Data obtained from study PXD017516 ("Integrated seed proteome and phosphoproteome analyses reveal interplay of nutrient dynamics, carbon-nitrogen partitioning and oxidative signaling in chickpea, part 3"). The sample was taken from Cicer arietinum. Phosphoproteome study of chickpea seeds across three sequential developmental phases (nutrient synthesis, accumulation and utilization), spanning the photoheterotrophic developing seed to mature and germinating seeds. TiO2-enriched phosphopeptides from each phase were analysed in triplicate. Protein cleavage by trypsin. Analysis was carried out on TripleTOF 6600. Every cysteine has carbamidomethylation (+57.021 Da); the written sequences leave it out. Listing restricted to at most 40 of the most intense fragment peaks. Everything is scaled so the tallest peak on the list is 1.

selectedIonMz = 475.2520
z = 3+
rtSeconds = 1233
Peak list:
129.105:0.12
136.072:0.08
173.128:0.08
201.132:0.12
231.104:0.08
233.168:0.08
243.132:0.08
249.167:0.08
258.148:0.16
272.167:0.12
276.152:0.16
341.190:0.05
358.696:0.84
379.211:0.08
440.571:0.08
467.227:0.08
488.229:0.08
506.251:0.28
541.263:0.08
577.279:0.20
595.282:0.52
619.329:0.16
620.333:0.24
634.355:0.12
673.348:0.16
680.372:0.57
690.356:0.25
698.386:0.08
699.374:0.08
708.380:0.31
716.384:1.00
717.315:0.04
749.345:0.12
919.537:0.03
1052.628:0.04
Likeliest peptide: IQHESIPLTEEK (prob. 0.99)
Matched intensity: 71% | Bonds covered: 6 of 11 | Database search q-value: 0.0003 | Source protein: Proton pump-interactor 1-like (LOC101490103, A0A1S2XDM5) | Protein positions: 195-206 | Neutral mass: 1422.734 Da | Stretches of unproven order: I1-H3, E4-S5, T9-E10, E11-K12
Matched peaks: y2-H2O (258.148); y2 (276.152); y6 2+ (358.696); b3 (379.211); HESI internal (467.227); y4-H2O (488.229); y4 (506.251); b5-H2O (577.279); b5 (595.282); y5 (619.329); a6 (680.372); b6-H2O (690.356); b6 (708.380); y6 (716.384)